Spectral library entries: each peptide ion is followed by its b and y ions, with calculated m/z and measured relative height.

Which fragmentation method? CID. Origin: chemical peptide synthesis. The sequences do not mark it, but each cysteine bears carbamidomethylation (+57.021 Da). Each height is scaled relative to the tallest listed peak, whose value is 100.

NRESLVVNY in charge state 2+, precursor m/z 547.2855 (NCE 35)
182.081 10 y1
244.117 1 b4 2+
271.151 2 b2
296.124 54 y2
350.193 2 b6 2+
395.193 49 y3
399.727 14 b7 2+
400.194 14 b3
456.749 62 b8 2+
487.226 2 b4
490.264 1 y8 2+
494.261 15 y4
600.310 19 b5
607.345 1 y5
694.377 1 y6
699.378 83 b6
798.447 100 b7
823.420 2 y7
912.490 24 b8
979.521 1 y8

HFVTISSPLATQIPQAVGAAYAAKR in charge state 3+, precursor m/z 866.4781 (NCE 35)
243.129 1 b4 2+
285.135 18 b2
299.671 1 b5 2+
303.214 1 y2
343.187 1 b6 2+
374.251 1 y3
384.203 9 b3
404.227 1 y8 2+
435.229 6 b8 2+
445.288 3 y4
453.761 1 y9 2+
485.251 4 b4
489.280 2 y10 2+
527.290 7 b10 2+
553.309 2 y11 2+
577.814 8 b11 2+
598.335 15 b5
601.836 33 y12 2+
608.352 6 y5
679.389 8 y6
685.367 9 b6
698.385 10 b13 2+
722.407 5 y14 2+
746.912 1 b14 2+
750.426 8 y7
772.399 16 b7
772.931 16 y15 2+
807.447 30 y8
808.449 12 y16 2+
810.941 4 b15 2+
846.459 9 b16 2+
869.452 1 b8
895.994 3 b17 2+
906.516 12 y9
924.504 1 b18 2+
960.023 4 b19 2+
977.553 9 y10
982.536 9 b9
995.541 1 b20 2+
1000.550 75 y20 2+
1053.573 12 b10
1057.092 23 y21 2+
1077.073 2 b21 2+
1105.611 6 y11
1112.592 2 b22 2+
1148.110 3 b23 2+
1154.620 6 b11
1202.664 100 y12
1212.158 2 b24 2+
1282.679 9 b12
1315.748 5 y13
1395.763 29 b13
1443.807 2 y14
1492.816 1 b14
1544.854 1 y15
1615.891 1 y16
1620.874 1 b15
1691.911 1 b16
1728.976 1 y17
1790.980 1 b17
1826.028 1 y18

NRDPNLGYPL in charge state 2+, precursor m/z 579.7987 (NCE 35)
229.155 61 y2
271.151 1 b2
299.141 1 b5 2+
384.193 1 b7 2+
386.178 2 b3
392.218 4 y3
449.239 5 y4
465.725 8 b8 2+
483.231 1 b4
514.251 10 b9 2+
522.777 2 y9 2+
562.324 6 y5
597.274 2 b5
676.366 1 y6
710.358 8 b6
767.379 5 b7
773.419 1 y7
888.446 2 y8
930.443 100 b8
1027.496 1 b9
1044.547 1 y9

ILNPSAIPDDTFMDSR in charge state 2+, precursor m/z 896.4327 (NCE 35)
262.151 1 y2
341.218 3 b3
377.178 1 y3
438.271 1 b4
493.698 1 y8 2+
508.218 1 y4
525.303 1 b5
542.224 1 y9 2+
596.340 11 b6
598.766 1 y10 2+
655.287 1 y5
677.801 1 y12 2+
709.424 26 b7
726.327 24 y13 2+
756.334 2 y6
783.349 19 y14 2+
806.477 1 b8
839.891 2 y15 2+
871.361 2 y7
921.504 1 b9
986.388 1 y8
1036.531 1 b10
1083.441 100 y9
1137.579 1 b11
1196.525 18 y10
1267.562 4 y11
1284.647 1 b12
1354.594 2 y12
1415.688 1 b13
1451.647 13 y13
1530.714 1 b14
1565.690 1 y14
1617.746 1 b15

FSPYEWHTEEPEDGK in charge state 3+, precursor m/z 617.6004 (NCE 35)
204.134 16 y2
235.108 100 b2
273.132 2 y5 2+
319.161 5 y3
332.160 1 b3
402.175 1 y7 2+
448.204 15 y4
452.698 9 y8 2+
474.206 26 b7 2+
495.224 5 b4
521.228 20 y9 2+
524.730 5 b8 2+
545.257 22 y5
589.251 20 b9 2+
624.266 4 b5
653.772 9 b10 2+
674.299 10 y6
678.789 33 y11 2+
702.299 4 b11 2+
760.320 62 y12 2+
766.820 5 b12 2+
803.342 15 y7
810.346 43 b6
852.363 38 y14 2+
852.844 29 b14 2+
904.389 14 y8
947.405 2 b7
1041.448 3 y9
1227.528 1 y10
1356.570 1 y11

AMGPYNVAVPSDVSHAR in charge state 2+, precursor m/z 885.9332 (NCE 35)
260.106 1 b3
357.159 1 b4
383.215 1 y3
434.717 1 y8 2+
470.247 3 y4
484.251 1 y9 2+
520.222 1 b5
569.304 6 y11 2+
569.315 6 y5
626.326 1 y12 2+
634.265 1 b6
684.342 4 y6
707.857 1 y13 2+
733.334 8 b7
756.384 5 y14 2+
763.359 1 b15 2+
771.374 2 y7
784.894 10 y15 2+
798.877 1 b16 2+
804.371 4 b8
850.415 3 y16 2+
868.427 100 y8
903.439 12 b9
967.496 13 y9
1000.492 1 b10
1038.533 31 y10
1087.524 1 b11
1137.601 4 y11
1202.551 1 b12
1251.644 3 y12
1301.620 1 b13
1388.651 1 b14
1414.707 1 y13
1511.760 1 y14
1525.710 1 b15
1568.782 1 y15
1596.748 1 b16

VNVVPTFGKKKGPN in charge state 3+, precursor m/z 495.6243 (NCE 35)
208.119 1 y4 2+
214.119 19 b2
230.114 1 y2
272.166 1 y5 2+
287.135 1 y3
313.187 12 b3
364.724 1 y7 2+
412.255 4 b4
415.230 1 y4
438.259 1 y8 2+
488.782 1 y9 2+
537.309 100 y10 2+
543.325 1 y5
586.843 52 y11 2+
599.869 1 b11 2+
610.356 1 b6
628.380 3 b12 2+
636.377 85 y12 2+
671.420 1 y6
676.906 2 b13 2+
693.399 22 y13 2+
728.441 1 y7
757.424 1 b7
875.510 1 y8
976.557 1 y9
1073.610 1 y10

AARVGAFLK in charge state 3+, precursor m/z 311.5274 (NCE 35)
130.602 3 y2 2+
143.081 5 b2
147.113 2 y1
199.629 2 b4 2+
239.655 2 y4 2+
260.197 7 y2
263.658 1 b6 2+
299.183 5 b3
317.700 1 y6 2+
393.735 2 b8 2+
398.251 3 b4
407.265 17 y3
431.269 100 y8 2+
455.272 5 b5
478.302 6 y4
526.310 5 b6
535.324 6 y5
634.392 1 y6
673.378 1 b7

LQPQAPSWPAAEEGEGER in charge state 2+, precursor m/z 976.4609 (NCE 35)
304.162 1 y2
339.203 1 b3
361.183 1 y3
467.261 1 b4
474.207 1 y9 2+
490.226 1 y4
522.733 1 y10 2+
538.298 3 b5
547.247 1 y5
615.773 1 y11 2+
635.351 1 b6
659.289 1 y12 2+
676.290 1 y6
707.815 1 y13 2+
722.383 1 b7
743.334 1 y14 2+
805.332 1 y7
807.363 1 y15 2+
855.890 100 y16 2+
876.369 1 y8
908.462 4 b8
919.919 1 y17 2+
947.406 1 y9
1005.515 1 b9
1044.459 9 y10
1076.552 1 b10
1147.589 1 b11
1230.539 1 y11
1276.632 1 b12
1317.571 1 y12
1405.675 1 b13
1414.623 14 y13
1462.696 1 b14
1485.661 3 y14
1591.739 1 b15
1613.719 1 y15
1648.760 1 b16
1710.772 3 y16
1777.803 1 b17

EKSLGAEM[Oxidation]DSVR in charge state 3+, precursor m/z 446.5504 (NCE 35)
129.576 2 b2 2+
173.092 1 b3 2+
175.119 13 y1
181.113 1 y3 2+
229.634 1 b4 2+
258.145 9 b2
274.187 15 y2
293.663 1 b6 2+
312.145 79 y5 2+
345.177 1 b3
361.219 32 y3
412.184 26 y7 2+
458.261 8 b4
476.246 100 y4
489.216 6 b9 2+
497.237 31 y9 2+
515.282 4 b5
540.753 21 y10 2+
582.266 2 b11 2+
586.320 5 b6
604.801 1 y11 2+
623.282 60 y5
715.362 6 b7
752.324 9 y6
823.361 1 y7
862.398 1 b8
880.383 1 y8
1064.456 1 b10

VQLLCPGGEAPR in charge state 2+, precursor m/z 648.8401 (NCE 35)
228.134 15 b2
272.172 4 y2
293.651 1 y6 2+
341.218 24 b3
342.177 4 y7 2+
343.209 6 y3
422.193 4 y8 2+
454.302 15 b4
472.251 1 y4
478.735 1 y9 2+
529.273 3 y5
535.277 11 y10 2+
586.294 7 y6
599.306 5 y11 2+
614.333 37 b5
683.347 100 y7
711.386 1 b6
768.407 2 b7
825.429 1 b8
843.378 67 y8
954.471 6 b9
956.462 30 y9
1025.508 6 b10
1069.546 38 y10
1122.561 1 b11
1197.604 1 y11

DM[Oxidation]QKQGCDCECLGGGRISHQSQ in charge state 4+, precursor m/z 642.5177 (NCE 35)
234.108 5 y2
250.117 1 y4 2+
260.115 1 b4 2+
263.070 14 b2
324.145 1 b5 2+
350.175 1 y6 2+
352.655 3 b6 2+
362.167 4 y3
380.535 1 y11 3+
391.128 9 b3
428.225 3 y7 2+
432.671 5 b7 2+
433.879 5 y12 3+
485.247 7 y9 2+
490.184 13 b8 2+
499.226 10 y4
513.757 45 y10 2+
519.223 7 b4
530.237 15 y14 3+
568.579 21 y15 3+
570.199 37 b9 2+
570.299 37 y11 2+
586.258 13 y5
621.923 29 y16 3+
623.576 9 b16 3+
634.721 2 b10 2+
647.282 5 b5
650.315 52 y12 2+
661.271 2 b17 3+
683.616 19 y18 3+
690.282 2 b18 3+
699.342 5 y6
704.303 7 b6
714.736 87 b11 2+
714.836 87 y13 2+
735.968 18 b19 3+
769.000 100 y20 3+
771.278 10 b12 2+
778.654 23 b20 3+
794.851 65 y14 2+
799.789 3 b13 2+
807.665 38 b21 3+
828.299 3 b14 2+
852.365 69 y15 2+
855.443 3 y7
856.810 6 b15 2+
864.334 7 b7
912.465 3 y8
932.380 8 y16 2+
934.861 2 b16 2+
960.891 14 y17 2+
969.486 2 y9
979.361 6 b8
991.403 1 b17 2+
1024.920 3 y18 2+
1026.508 5 y10
1034.919 2 b18 2+
1103.448 2 b19 2+
1139.391 4 b9
1139.592 4 y11
1167.478 1 b20 2+
1226.515 1 y21 2+
1268.434 1 b10
1299.622 1 y12
1428.465 1 b11
1428.665 1 y13
1541.549 1 b12

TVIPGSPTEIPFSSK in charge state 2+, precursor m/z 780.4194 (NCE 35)
234.145 1 y2
314.207 3 b3
321.177 1 y3
404.216 1 y7 2+
411.260 1 b4
454.740 1 y8 2+
468.245 1 y4
468.282 1 b5
503.266 1 y9 2+
546.782 1 y10 2+
555.314 2 b6
565.298 8 y5
575.293 1 y11 2+
623.819 100 y12 2+
652.366 1 b7
678.382 1 y6
680.361 23 y13 2+
729.896 1 y14 2+
753.414 1 b8
807.425 1 y7
882.457 1 b9
908.472 1 y8
995.541 6 b10
1005.525 6 y9
1092.557 1 y10
1092.594 1 b11
1149.579 1 y11
1239.662 1 b12
1246.631 19 y12
1326.694 1 b13
1359.715 1 y13
1413.726 1 b14

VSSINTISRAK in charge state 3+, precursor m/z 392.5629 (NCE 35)
147.113 1 y1
187.108 9 b2
218.150 1 y2
231.145 1 y4 2+
274.140 1 b3
287.687 1 y5 2+
338.211 1 y6 2+
387.224 1 b4
395.233 1 y7 2+
451.775 4 y8 2+
461.283 4 y4
495.291 73 y9 2+
501.267 1 b5
515.288 1 b10 2+
538.807 100 y10 2+
574.367 1 y5
602.314 1 b6
675.415 1 y6
715.398 1 b7
789.458 1 y7
802.430 1 b8